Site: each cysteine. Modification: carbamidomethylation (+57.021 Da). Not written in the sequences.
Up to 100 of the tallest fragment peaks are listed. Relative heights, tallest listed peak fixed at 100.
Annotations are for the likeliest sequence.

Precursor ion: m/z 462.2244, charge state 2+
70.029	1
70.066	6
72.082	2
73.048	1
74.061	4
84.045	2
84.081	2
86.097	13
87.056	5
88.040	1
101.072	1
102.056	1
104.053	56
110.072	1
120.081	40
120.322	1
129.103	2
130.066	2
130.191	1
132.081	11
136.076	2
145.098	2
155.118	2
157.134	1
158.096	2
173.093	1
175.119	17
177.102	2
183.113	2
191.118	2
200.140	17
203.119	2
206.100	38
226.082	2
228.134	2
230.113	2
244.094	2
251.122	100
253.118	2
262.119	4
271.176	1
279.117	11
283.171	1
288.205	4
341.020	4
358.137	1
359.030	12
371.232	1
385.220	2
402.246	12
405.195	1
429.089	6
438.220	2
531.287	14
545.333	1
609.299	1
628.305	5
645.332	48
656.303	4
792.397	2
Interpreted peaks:
ion	m/z
immonium E-H2O	84.045
immonium L/I	86.097
immonium N	87.056
immonium E	102.056
immonium M	104.053
immonium F	120.081
y1	175.119
int NI-CO	200.140
int NE-H2O	226.082
int NI	228.134
int NE	244.094
a2	251.122
int FN	262.119
y2-NH3	271.176
b2	279.117
y2	288.205
int NEN	358.137
y3-NH3	385.220
y3	402.246
y4	531.287
y5-NH3	628.305
y5	645.332
y6	792.397
Proposed peptide: MFNENIR (high)
Chemical formula: C39H62N12O12S
Calculated mass: 922.4331 Da
Mass error: +1.3 ppm
Share of listed intensity explained: 74%
Order not shown by the fragments: none

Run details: Digestion: trypsin.